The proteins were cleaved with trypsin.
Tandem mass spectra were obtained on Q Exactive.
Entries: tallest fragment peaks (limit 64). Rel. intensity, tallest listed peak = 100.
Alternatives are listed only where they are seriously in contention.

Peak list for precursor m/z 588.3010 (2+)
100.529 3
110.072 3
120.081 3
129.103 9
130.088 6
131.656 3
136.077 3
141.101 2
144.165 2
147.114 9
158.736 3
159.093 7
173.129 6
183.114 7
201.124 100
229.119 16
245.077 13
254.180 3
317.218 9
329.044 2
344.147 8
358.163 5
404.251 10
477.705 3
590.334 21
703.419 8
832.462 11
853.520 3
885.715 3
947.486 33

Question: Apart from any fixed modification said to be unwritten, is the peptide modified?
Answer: No, none.

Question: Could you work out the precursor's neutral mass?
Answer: 1174.587 Da [(m/z − 1.00728) × 2].

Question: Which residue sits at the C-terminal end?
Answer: K, lysine.

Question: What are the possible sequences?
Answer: DLDEIWSGIK
P(correct): 0.99
Next best: none found

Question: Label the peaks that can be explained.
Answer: [(201.124, "a_2"), (947.486, "y_8"), (590.334, "y_5"), (229.119, "b_2"), (245.077, "int. DE"), (832.462, "y_7"), (404.251, "y_4"), (147.114, "y_1"), (317.218, "y_3"), (129.103, "y_1-H2O"), (703.419, "y_6"), (344.147, "b_3"), (159.093, "imm W"), (130.088, "y_1-NH3"), (358.163, "int. LDE")]

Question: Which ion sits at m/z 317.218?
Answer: The signal at m/z 317.218 is annotated y_3: the last 3 residues (GIK), charge 1+.

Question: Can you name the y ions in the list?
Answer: y1, y3, y4, y5, y6, y7 and y8.

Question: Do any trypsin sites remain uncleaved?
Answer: No missed cleavages.

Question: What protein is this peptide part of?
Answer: Septation ring formation regulator EzrA (ezrA, O34894), residues 171 to 180.